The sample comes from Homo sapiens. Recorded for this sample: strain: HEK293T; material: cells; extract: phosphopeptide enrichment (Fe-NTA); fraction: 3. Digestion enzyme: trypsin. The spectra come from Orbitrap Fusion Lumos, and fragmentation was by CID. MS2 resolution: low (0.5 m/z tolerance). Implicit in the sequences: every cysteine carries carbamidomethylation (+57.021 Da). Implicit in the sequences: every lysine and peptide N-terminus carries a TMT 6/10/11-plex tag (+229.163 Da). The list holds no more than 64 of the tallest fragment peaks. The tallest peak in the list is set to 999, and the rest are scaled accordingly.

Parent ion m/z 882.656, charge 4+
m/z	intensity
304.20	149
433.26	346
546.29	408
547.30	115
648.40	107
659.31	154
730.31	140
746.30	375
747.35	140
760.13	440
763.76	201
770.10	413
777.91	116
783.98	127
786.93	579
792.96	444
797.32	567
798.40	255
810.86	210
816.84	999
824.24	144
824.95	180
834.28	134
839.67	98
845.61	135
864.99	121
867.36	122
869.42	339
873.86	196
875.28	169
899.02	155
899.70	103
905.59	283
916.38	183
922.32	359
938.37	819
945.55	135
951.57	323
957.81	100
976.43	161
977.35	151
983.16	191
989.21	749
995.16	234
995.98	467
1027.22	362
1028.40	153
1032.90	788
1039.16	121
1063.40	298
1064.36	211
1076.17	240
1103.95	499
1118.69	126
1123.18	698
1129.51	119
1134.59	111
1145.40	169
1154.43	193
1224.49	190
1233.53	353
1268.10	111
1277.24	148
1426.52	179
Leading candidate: LPELDPRGS[+79.9663]DEENLDSETSASTESLLEER
Confidence: 70%
Other possibilities: LPELDPRGSDEENLDS[+79.9663]ETSASTESLLEER, 15%; LPELDPRGSDEENLDSETS[+79.9663]ASTESLLEER, 10%
From protein: Unconventional myosin-IXb (MYO9B, Q13459) | Location: 1984-2012 | Species: Homo sapiens | Precursor neutral mass: 3526.595 Da
Assignments for the first candidate:
304.20	149	y2
433.26	346	y3
546.29	408	y4
547.30	115	y4 M+1
648.40	107	n/a
659.31	154	y5
730.31	140	n/a
746.30	375	y6
747.35	140	y6 M+1
760.13	440	b11++
763.76	201	n/a
770.10	413	y14++
777.91	116	n/a
783.98	127	n/a
786.93	579	n/a
792.96	444	n/a
797.32	567	b5
798.40	255	b5 M+1
810.86	210	n/a
816.84	999	n/a
824.24	144	b12++
824.95	180	n/a
834.28	134	n/a
839.67	98	n/a
845.61	135	n/a
864.99	121	n/a
867.36	122	n/a
869.42	339	n/a
873.86	196	n/a
875.28	169	y7
899.02	155	n/a
899.70	103	n/a
905.59	283	n/a
916.38	183	n/a
922.32	359	n/a
938.37	819	b14++
945.55	135	n/a
951.57	323	n/a
957.81	100	n/a
976.43	161	y8
977.35	151	n/a
983.16	191	n/a
989.21	749	n/a
995.16	234	n/a
995.98	467	n/a
1027.22	362	n/a
1028.40	153	n/a
1032.90	788	n/a
1039.16	121	b16++
1063.40	298	y9
1064.36	211	y9 M+1
1076.17	240	n/a
1103.95	499	b17++
1118.69	126	n/a
1123.18	698	n/a
1129.51	119	n/a
1134.59	111	y10
1145.40	169	n/a
1154.43	193	b18++
1224.49	190	n/a
1233.53	353	b20++
1268.10	111	n/a
1277.24	148	n/a
1426.52	179	n/a